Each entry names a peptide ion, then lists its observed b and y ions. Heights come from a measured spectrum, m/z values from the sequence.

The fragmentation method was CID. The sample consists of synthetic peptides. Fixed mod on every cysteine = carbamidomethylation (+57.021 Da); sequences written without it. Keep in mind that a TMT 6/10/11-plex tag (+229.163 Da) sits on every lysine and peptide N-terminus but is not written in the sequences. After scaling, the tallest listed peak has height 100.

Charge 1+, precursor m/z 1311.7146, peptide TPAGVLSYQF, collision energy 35
#1 (499.308, 10%) [b3]
#2 (556.329, 22%) [b4]
#3 (655.398, 49%) [b5]
#4 (657.324, 3%) [y5]
#5 (768.482, 56%) [b6]
#6 (813.414, 2%) [y7]
#7 (855.514, 49%) [b7]
#8 (981.504, 83%) [y9]
#9 (1018.577, 42%) [b8]
#10 (1146.636, 100%) [b9]

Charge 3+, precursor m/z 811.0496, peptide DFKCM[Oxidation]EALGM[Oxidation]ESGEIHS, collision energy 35
#1 (243.109, 6%) [y2]
#2 (345.197, 11%) [b1]
#3 (356.193, 6%) [y3]
#4 (425.265, 1%) [b3²⁺]
#5 (485.235, 1%) [y4]
#6 (492.266, 1%) [b2]
#7 (505.281, 4%) [b4²⁺]
#8 (542.257, 4%) [y5]
#9 (578.798, 2%) [b5²⁺]
#10 (629.289, 10%) [y6]
#11 (638.280, 2%) [y12²⁺]
#12 (643.320, 12%) [b6²⁺]
#13 (678.838, 23%) [b7²⁺]
#14 (711.797, 1%) [y13²⁺]
#15 (735.380, 24%) [b8²⁺]
#16 (758.332, 24%) [y7]
#17 (763.891, 14%) [b9²⁺]
#18 (791.813, 14%) [y14²⁺]
#19 (837.409, 14%) [b10²⁺]
#20 (849.523, 2%) [b3]
#21 (901.930, 19%) [b11²⁺]
#22 (905.367, 2%) [y8]
#23 (945.446, 11%) [b12²⁺]
#24 (962.388, 10%) [y9]
#25 (970.442, 2%) [y15²⁺]
#26 (973.957, 7%) [b13²⁺]
#27 (1009.554, 1%) [b4]
#28 (1038.478, 100%) [b14²⁺]
#29 (1043.976, 7%) [y16²⁺]
#30 (1075.472, 6%) [y10]
#31 (1095.020, 96%) [b15²⁺]
#32 (1146.510, 2%) [y11]
#33 (1275.552, 2%) [y12]
#34 (1356.669, 1%) [b7]

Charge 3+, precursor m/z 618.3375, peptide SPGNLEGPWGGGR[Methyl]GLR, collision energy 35
#1 (175.119, 2%) [y1]
#2 (286.685, 2%) [y5²⁺]
#3 (315.196, 1%) [y6²⁺]
#4 (317.202, 15%) [b1]
#5 (343.706, 2%) [y7²⁺]
#6 (345.224, 6%) [y3]
#7 (414.255, 1%) [b2]
#8 (436.746, 1%) [y8²⁺]
#9 (471.276, 5%) [b3]
#10 (485.272, 10%) [y9²⁺]
#11 (513.783, 100%) [y10²⁺]
#12 (515.341, 2%) [y4]
#13 (572.363, 1%) [y5]
#14 (578.305, 3%) [y11²⁺]
#15 (585.319, 25%) [b4]
#16 (634.847, 2%) [y12²⁺]
#17 (686.406, 2%) [y7]
#18 (691.868, 1%) [y13²⁺]
#19 (698.403, 16%) [b5]
#20 (720.379, 3%) [y14²⁺]
#21 (754.894, 4%) [b13²⁺]
#22 (768.905, 61%) [y15²⁺]
#23 (783.405, 5%) [b14²⁺]
#24 (827.446, 80%) [b6]
#25 (839.947, 36%) [b15²⁺]
#26 (884.468, 21%) [b7]
#27 (969.538, 1%) [y9]
#28 (1026.559, 3%) [y10]